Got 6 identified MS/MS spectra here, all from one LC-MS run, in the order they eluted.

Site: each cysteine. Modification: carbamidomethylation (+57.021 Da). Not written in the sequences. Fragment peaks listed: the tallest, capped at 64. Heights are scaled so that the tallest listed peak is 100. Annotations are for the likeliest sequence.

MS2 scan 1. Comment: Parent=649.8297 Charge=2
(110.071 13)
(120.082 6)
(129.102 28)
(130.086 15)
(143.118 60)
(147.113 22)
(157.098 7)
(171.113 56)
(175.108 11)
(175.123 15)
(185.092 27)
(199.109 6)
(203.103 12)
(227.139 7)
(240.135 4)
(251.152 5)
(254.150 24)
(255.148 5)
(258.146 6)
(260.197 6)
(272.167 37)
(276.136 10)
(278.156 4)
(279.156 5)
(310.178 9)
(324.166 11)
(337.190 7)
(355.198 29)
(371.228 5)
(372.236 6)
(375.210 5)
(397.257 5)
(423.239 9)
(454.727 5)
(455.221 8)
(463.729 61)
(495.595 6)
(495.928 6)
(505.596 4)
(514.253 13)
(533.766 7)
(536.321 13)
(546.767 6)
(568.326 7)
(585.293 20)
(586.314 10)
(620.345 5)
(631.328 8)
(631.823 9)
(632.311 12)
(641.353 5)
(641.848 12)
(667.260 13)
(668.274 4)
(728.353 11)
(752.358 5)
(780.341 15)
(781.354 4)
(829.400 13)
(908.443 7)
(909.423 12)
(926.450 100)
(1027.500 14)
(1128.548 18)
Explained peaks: y1 +K (147.113) | y2 +I (260.197) | y3 +H (397.257) | y5 +GN (568.326) | y6 +C (728.353) | y7 +T (829.400) | y8 +P (926.450) | y8++ (463.729) | y9 +T (1027.500) | y9++ (514.253) | y10 +T (1128.548) | b2 +AV (171.113) | y1-H2O (129.102) | y1-NH3 (130.086) | y8-H2O (908.443) | y8-NH3 (909.423) | y8-H2O++ (454.727) | y8-NH3++ (455.221) | b3-H2O (254.150) | b4-H2O (355.198) | a2 (143.118) | internal-TT-CO (175.108) | internal-TT-H2O (185.092) | internal-TP (199.109) | internal-TT (203.103) | internal-HI (251.152) | internal-PTCGNH (667.260) | imm H (110.071)
Best hit: AVTTPTCGNHIK
Estimated probability: 0.99
Modified residues: only the fixed ones | Explained intensity: 66% | Precursor neutral mass: 1297.645 Da

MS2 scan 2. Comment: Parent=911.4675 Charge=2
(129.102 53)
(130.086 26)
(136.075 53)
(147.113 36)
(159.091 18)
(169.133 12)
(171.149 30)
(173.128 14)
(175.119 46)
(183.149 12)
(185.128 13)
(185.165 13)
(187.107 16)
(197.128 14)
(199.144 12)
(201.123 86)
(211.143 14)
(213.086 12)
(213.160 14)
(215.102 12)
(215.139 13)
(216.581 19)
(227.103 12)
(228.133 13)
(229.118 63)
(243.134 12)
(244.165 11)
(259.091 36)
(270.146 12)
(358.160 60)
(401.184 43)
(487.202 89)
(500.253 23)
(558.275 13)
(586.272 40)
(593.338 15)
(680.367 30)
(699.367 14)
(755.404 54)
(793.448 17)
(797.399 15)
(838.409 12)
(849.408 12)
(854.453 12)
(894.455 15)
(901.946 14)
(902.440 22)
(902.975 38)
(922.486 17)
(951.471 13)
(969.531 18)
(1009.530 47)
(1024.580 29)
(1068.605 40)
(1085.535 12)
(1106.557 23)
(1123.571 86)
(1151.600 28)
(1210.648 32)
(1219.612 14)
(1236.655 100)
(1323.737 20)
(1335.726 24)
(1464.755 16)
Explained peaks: y1 +K (147.113) | y5 (593.338) | y6 +S (680.367) | y7 +L (793.448) | y8 +E (922.486) | y9 +S (1009.530) | y10 +N (1123.571) | y11 +L (1236.655) | y12 +V (1335.726) | y13 +E (1464.755) | y14++ +E (797.399) | b2 +DL (229.118) | b3 +E (358.160) | b4 +E (487.202) | b5 +V (586.272) | b15++ (838.409) | y1-H2O (129.102) | y1-NH3 (130.086) | y10-NH3 (1106.557) | a2 (201.123) | a5 (558.275) | internal-VL-CO (185.165) | internal-VL (213.160) | internal-LE-CO (215.139) | internal-LN (228.133) | internal-LE (243.134) | internal-EE (259.091)
Best hit: DLEEVLNSELSGNFKK
Estimated probability: 0.99
Modified residues: none | Explained intensity: 55% | Protein match: Annexin A13 (Anxa13, Q99JG3) | Protein positions: 64-79 | Taxon: Mus musculus | Precursor neutral mass: 1820.920 Da

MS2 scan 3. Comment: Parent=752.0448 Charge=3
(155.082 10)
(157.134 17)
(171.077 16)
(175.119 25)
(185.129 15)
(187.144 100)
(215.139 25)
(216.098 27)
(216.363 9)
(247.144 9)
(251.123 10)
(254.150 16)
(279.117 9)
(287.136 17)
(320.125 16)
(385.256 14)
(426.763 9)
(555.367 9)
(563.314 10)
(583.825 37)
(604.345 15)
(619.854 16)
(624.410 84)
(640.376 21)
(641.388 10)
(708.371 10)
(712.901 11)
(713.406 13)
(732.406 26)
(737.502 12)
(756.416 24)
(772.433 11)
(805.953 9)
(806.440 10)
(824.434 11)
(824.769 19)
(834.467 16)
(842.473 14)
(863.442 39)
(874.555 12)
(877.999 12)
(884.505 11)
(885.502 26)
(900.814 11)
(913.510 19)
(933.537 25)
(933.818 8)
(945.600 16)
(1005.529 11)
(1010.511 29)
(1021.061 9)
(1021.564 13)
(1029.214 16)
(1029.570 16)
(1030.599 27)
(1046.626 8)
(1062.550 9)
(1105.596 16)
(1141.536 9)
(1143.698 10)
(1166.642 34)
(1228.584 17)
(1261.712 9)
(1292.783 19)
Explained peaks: y1 +R (175.119) | y5 (604.345) | y6 +Q (732.406) | y7 +M (863.442) | y8 +F (1010.511) | y10 +SM (1228.584) | b2 +AL (185.129) | b3-H2O (254.150) | a2 (157.134)
Best hit: ALSTPESGVALSMFMQNTLTR
Estimated probability: 0.90
Modified residues: none | Explained intensity: 17% | Protein match: Ethylmalonyl-CoA decarboxylase (Echdc1, Q9D9V3) | Protein positions: 137-157 | Taxon: Mus musculus | Precursor neutral mass: 2253.113 Da

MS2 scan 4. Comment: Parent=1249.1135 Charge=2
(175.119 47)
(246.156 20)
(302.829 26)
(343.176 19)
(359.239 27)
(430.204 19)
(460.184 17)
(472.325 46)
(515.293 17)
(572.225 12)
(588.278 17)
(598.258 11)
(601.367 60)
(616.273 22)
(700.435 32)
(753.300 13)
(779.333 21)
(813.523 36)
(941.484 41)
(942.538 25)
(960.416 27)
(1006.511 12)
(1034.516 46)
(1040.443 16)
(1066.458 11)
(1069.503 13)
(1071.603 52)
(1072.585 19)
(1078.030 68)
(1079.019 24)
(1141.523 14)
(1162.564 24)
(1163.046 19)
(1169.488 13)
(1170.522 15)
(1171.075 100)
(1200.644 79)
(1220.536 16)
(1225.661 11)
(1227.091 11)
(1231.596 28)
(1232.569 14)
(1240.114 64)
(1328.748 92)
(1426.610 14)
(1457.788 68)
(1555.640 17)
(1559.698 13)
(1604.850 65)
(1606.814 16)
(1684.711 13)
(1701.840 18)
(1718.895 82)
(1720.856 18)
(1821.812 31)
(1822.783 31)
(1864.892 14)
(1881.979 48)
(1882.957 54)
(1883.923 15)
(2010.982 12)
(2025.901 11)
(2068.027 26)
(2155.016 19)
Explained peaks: y1 +R (175.119) | y2 +A (246.156) | y3 +L (359.239) | y4 +L (472.325) | y5 +E (601.367) | y6 +V (700.435) | y7 +L (813.523) | y9 +EE (1071.603) | y10 +E (1200.644) | y11 +K (1328.748) | y12 +E (1457.788) | y13 +F (1604.850) | y14 +N (1718.895) | y15 +Y (1881.979) | y15++ (941.484) | y16 +E (2010.982) | y17 +G (2068.027) | y17++ (1034.516) | y18++ +S (1078.030) | y19++ +W (1171.075) | b3 +GVW (343.176) | b4 +S (430.204) | b6 +GE (616.273) | b7 +Y (779.333) | b9 +NF (1040.443) | b10 +E (1169.488) | b12 +KE (1426.610) | b14 +EE (1684.711) | b17 +LVE (2025.901) | y18-NH3++ (1069.503) | y19-NH3++ (1162.564) | b6-H2O (598.258) | a6 (588.278) | parent-H2O++ (1240.114) | internal-WSGE (460.184)
Best hit: GVWSGEYNFEKEEELVELLAR
Estimated probability: 0.99
Modified residues: none | Explained intensity: 71% | Protein match: Unconventional myosin-VIIb (Myo7b, Q99MZ6) | Protein positions: 1310-1330 | Taxon: Mus musculus | Precursor neutral mass: 2496.212 Da

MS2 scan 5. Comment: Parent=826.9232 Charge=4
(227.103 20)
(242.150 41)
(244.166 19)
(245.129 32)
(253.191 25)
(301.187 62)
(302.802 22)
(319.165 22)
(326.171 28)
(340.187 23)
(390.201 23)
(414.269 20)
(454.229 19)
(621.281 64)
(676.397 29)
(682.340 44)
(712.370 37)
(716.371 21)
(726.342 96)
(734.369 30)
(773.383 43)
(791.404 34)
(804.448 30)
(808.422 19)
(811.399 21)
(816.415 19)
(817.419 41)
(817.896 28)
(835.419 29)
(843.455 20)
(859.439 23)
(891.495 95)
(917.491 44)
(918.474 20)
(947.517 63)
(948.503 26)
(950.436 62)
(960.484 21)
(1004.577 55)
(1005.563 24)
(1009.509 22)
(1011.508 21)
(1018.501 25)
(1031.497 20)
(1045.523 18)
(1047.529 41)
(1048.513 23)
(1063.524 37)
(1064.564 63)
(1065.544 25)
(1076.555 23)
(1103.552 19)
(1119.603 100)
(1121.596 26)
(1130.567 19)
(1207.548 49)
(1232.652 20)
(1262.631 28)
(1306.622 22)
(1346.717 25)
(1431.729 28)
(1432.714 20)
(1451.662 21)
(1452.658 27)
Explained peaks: y5 (621.281) | y6 +L (734.369) | y7 +T (835.419) | y8 +D (950.436) | y9 +L (1063.524) | b8 (917.491) | b9 +W (1103.552) | b12 +SQL (1431.729) | b12++ (716.371) | b20++ (1121.596) | y7-H2O (817.419) | y9-H2O (1045.523)
Best hit: SYRPAQLTWSQLPEVLESGVLDTLSTEER
Estimated probability: 0.90
Modified residues: none | Explained intensity: 20% | Protein match: Rho guanine nucleotide exchange factor 16 (Arhgef16, Q3U5C8) | Protein positions: 259-287 | Taxon: Mus musculus | Precursor neutral mass: 3303.664 Da
Probable co-eluting peptide: LQTSVDFPLENLDLSQYVIGPK, charge 3, m/z 826.10; its peaks: b2 (242.150) | y2 (244.166) | y3 (301.187) | y4 (414.269) | y6 (676.397) | y8 (891.495) | y9 (1004.577) | y10 (1119.603) | b10 (1130.567)

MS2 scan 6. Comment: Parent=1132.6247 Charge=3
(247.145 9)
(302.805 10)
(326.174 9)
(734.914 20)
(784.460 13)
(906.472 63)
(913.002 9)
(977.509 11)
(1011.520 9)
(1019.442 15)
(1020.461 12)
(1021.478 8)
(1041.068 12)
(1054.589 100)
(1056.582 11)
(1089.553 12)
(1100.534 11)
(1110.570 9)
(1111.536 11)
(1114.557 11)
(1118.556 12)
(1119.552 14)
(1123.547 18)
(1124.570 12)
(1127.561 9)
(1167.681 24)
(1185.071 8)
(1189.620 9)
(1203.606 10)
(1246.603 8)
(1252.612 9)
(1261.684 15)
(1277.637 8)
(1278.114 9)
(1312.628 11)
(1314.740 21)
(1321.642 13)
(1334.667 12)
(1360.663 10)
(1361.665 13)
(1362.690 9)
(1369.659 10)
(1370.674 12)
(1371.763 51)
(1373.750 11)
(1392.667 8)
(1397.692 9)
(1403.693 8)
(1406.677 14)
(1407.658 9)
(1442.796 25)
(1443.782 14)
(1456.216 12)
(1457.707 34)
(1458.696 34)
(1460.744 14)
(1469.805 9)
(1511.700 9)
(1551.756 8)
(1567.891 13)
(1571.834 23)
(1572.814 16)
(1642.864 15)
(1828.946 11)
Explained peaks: y9 (1054.589) | y10 +L (1167.681) | y11 +F (1314.740) | y12 +G (1371.763) | y13 +A (1442.796) | y14 +E (1571.834) | y15 +A (1642.864) | y16 +W (1828.946) | b2 +FV (247.145) | b14++ (734.914) | b15 +V (1567.891) | b15++ (784.460) | b17++ +WA (913.002) | y16-NH3++ (906.472) | y25-H2O++ (1373.750)
Best hit: FVLSKGHAAPILYAVWAEAGFLPEAELLNLR
Estimated probability: 0.90
Modified residues: none | Explained intensity: 41% | Protein match: Transketolase (Tkt, P40142) | Protein positions: 71-101 | Taxon: Mus musculus | Precursor neutral mass: 3394.852 Da

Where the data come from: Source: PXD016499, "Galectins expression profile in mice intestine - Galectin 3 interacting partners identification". The sample derives from Mus musculus. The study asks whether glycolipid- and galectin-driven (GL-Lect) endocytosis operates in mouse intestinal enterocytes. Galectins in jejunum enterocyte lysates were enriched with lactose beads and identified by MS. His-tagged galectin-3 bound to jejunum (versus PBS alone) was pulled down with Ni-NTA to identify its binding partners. Proteolysis was carried out with trypsin. Frag. method: HCD.